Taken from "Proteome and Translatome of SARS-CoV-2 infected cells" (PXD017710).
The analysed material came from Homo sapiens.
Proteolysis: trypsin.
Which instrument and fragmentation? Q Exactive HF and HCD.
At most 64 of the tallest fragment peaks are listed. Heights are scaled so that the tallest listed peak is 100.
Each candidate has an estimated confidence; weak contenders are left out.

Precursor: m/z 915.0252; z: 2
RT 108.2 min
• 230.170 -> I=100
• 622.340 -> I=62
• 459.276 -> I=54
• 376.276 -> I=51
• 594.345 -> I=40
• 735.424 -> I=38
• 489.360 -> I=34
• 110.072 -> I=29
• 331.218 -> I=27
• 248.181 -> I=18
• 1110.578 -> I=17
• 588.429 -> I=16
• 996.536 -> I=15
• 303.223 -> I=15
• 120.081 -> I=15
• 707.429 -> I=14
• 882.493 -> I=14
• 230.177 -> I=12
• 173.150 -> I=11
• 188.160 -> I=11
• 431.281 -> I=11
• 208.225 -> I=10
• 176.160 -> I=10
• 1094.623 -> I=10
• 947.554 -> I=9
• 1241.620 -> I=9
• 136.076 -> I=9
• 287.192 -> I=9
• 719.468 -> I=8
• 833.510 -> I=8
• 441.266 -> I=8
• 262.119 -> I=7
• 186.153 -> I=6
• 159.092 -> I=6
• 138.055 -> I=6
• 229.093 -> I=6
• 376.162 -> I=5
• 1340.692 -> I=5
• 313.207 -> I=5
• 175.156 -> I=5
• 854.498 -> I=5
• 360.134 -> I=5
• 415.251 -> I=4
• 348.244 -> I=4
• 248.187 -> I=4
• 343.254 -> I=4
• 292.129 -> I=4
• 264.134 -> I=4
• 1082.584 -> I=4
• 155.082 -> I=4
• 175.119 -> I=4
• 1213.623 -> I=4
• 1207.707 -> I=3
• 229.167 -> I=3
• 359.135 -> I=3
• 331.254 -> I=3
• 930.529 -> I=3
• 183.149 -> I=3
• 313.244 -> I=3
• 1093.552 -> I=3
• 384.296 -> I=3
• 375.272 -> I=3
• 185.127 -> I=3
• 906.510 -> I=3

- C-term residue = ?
  The residue is lysine (K).

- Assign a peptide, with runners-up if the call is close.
  [+229.1629]-TQYIFNNMVLK[+229.1629] (0.99)

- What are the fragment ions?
  120.081 imm(F) | 136.076 imm(Y) | 229.093 internal NN | 230.170 cleaved tag | 262.119 internal FN | 264.134 internal QY-28 | 292.129 internal QY | 303.223 a1 | 331.218 b1 | 360.134 internal NNM | 376.162 internal FNN | 376.276 y1 | 431.281 a2 | 441.266 b2-18 | 459.276 b2 | 489.360 y2 | 588.429 y3 | 594.345 a3 | 622.340 b3 | 707.429 a4 | 719.468 y4 | 735.424 b4 | 833.510 y5 | 854.498 a5 | 882.493 b5 | 906.510 prec-17^2+ | 930.529 y6-17 | 947.554 y6 | 996.536 b6 | 1082.584 a7 | 1093.552 b7-17 | 1094.623 y7 | 1110.578 b7 | 1207.707 y8 | 1213.623 a8 | 1241.620 b8 | 1340.692 b9

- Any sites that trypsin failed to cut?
  It has none.

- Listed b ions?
  b1, b2, b3, b4, b5, b6, b7, b8 and b9.

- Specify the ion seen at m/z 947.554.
  m/z 947.554 is labelled y6, which refers to the last 6 residues (NNMVLK), charge 1+.

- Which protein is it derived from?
  Alpha-mannosidase 2 (MAN2A1, Q16706), residues 192 to 202.